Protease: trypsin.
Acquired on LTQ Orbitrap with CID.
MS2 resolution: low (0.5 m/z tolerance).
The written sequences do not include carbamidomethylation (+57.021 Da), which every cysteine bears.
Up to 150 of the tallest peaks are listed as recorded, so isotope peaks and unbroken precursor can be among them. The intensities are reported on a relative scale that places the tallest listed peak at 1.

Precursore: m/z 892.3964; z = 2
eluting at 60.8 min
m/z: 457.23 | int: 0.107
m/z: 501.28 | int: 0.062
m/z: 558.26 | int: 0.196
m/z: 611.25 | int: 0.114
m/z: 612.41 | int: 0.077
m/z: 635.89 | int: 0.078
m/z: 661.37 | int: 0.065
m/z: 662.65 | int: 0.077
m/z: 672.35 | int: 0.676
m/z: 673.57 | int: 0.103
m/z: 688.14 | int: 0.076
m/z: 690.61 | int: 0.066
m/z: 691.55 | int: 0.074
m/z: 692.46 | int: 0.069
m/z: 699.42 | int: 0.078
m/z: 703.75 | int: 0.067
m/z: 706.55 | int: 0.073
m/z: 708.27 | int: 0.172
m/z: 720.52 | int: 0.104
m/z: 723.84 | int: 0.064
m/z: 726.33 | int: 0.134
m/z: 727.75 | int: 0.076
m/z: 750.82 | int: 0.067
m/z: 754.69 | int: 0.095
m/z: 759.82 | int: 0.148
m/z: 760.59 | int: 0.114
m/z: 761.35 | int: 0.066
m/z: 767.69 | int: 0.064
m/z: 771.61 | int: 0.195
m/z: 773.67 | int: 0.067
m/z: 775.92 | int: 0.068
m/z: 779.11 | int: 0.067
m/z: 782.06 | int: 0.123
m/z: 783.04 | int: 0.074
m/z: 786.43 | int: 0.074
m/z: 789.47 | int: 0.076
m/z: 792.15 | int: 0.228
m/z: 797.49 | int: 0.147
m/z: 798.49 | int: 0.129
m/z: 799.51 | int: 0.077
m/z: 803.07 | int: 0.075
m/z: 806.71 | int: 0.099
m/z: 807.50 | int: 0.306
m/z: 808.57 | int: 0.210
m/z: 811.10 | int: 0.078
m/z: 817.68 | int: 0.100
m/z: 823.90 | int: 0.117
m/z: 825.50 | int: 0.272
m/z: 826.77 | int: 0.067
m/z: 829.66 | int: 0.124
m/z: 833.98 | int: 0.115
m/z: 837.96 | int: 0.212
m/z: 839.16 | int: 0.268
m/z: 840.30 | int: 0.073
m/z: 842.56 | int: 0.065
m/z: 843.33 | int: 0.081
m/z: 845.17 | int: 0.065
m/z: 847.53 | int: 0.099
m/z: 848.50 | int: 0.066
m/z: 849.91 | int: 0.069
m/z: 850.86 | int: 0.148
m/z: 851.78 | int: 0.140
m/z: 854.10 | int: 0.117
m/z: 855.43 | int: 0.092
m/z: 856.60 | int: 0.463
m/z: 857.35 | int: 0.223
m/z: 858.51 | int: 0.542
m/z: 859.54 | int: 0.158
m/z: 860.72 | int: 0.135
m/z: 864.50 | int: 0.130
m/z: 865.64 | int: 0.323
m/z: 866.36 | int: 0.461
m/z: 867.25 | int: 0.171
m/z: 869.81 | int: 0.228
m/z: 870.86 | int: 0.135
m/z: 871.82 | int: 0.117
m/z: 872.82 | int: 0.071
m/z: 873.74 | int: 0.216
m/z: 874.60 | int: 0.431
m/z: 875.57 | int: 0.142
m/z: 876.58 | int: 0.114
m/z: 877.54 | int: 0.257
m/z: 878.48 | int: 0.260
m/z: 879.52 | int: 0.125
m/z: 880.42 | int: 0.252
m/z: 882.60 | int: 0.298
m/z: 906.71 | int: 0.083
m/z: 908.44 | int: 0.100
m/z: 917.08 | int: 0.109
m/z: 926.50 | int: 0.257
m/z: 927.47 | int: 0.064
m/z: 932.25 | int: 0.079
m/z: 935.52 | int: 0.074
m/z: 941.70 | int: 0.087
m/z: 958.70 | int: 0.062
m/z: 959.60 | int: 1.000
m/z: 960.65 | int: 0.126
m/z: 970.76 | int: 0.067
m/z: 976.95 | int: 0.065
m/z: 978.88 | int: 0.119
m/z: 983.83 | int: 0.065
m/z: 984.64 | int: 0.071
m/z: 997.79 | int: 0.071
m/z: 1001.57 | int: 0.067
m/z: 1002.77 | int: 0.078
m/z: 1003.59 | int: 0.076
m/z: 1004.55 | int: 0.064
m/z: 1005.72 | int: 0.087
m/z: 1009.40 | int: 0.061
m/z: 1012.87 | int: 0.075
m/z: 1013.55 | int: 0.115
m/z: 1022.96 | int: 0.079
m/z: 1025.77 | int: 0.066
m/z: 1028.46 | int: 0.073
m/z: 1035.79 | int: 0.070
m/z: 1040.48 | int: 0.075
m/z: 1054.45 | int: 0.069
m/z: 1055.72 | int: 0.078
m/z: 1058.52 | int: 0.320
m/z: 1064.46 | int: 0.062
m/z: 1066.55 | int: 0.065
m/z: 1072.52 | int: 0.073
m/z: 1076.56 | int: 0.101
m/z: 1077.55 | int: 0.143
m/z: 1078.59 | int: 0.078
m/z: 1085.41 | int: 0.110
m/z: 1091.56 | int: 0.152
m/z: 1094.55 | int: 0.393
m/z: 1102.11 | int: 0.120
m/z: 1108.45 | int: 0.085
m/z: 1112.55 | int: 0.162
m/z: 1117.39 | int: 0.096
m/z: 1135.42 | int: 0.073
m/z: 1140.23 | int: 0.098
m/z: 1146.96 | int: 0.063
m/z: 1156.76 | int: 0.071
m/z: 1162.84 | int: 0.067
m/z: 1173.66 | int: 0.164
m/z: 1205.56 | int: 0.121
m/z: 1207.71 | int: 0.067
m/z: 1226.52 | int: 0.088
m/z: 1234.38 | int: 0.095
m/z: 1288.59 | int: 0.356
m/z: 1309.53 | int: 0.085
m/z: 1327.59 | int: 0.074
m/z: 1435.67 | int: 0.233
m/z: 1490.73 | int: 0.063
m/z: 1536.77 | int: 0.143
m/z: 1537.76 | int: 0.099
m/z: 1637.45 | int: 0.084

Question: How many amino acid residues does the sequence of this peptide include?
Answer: Peptide length = 15 residues.

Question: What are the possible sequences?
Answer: SCTFDDVTSVNTYFK, probability 0.99

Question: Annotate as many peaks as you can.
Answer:
959.60: y8
672.35: y5
858.51: y7
1094.55: b10-H2O
1288.59: y11
1058.52: y9
825.50: b7
926.50: b8
1435.67: y12
558.26: y4
771.61: y6
708.27: b6-H2O
1173.66: y10
1112.55: b10
859.54: y7 M+1
1536.77: y13
726.33: b6
960.65: y8 M+1
1013.55: b9
611.25: b5
457.23: y3
908.44: b8-H2O
1537.76: y13 M+1
1226.52: b11
1309.53: b12-H2O
1040.48: y9-H2O
1327.59: b12
927.47: b8 M+1
1490.73: b13

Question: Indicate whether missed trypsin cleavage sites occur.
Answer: None.